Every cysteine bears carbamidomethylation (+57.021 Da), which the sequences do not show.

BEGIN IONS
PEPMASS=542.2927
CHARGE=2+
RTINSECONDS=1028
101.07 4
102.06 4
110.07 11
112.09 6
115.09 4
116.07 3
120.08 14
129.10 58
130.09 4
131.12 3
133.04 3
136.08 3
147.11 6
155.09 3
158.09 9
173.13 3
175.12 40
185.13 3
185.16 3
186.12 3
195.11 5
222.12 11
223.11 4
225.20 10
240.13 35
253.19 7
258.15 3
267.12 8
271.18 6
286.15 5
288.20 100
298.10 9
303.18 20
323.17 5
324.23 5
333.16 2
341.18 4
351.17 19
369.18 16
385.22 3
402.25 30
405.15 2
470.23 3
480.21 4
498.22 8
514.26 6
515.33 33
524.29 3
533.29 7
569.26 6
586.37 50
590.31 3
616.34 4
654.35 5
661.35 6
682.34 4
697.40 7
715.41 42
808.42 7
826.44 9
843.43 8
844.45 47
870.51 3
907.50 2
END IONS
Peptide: [Gln->pyro-Glu]-QKEEALVQR
P(correct): 99%
Close rivals: none
Modifications: cyclisation to pyroglutamate on the N-terminus; Mass error: -1.1 ppm; Share of listed intensity explained: 58%; Bond coverage: 7 of 8; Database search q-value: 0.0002; Species: Homo sapiens; Measured neutral mass: 1082.571 Da; Residues the ladder does not order: Q1-K2
Annotation:
101.07,immonium Q
102.06,immonium E
112.09,immonium R-NH3
158.09,y1-NH3
175.12,y1
185.13,int. AL
222.12,b2-H2O
223.11,b2-NH3
240.13,b2
258.15,int. KE
286.15,y2-NH3
303.18,y2
341.18,a3
351.17,b3-H2O
369.18,b3
385.22,y3-NH3
402.25,y3
470.23,a4
480.21,b4-H2O
498.22,b4
515.33,y4
533.29,precursor-H2O++
569.26,b5
586.37,y5
654.35,a6
682.34,b6
697.40,y6-H2O
715.41,y6
826.44,y7-H2O
844.45,y7

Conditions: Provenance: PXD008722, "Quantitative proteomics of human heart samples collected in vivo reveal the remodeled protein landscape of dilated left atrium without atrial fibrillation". Origin (species): Homo sapiens. Sample conditions: material: right atrium biopsy; clinical group: mitral valve regurgitation; fraction: 9. Protease: trypsin. Spectra were acquired by HCD fragmentation; the instrument was Q Exactive.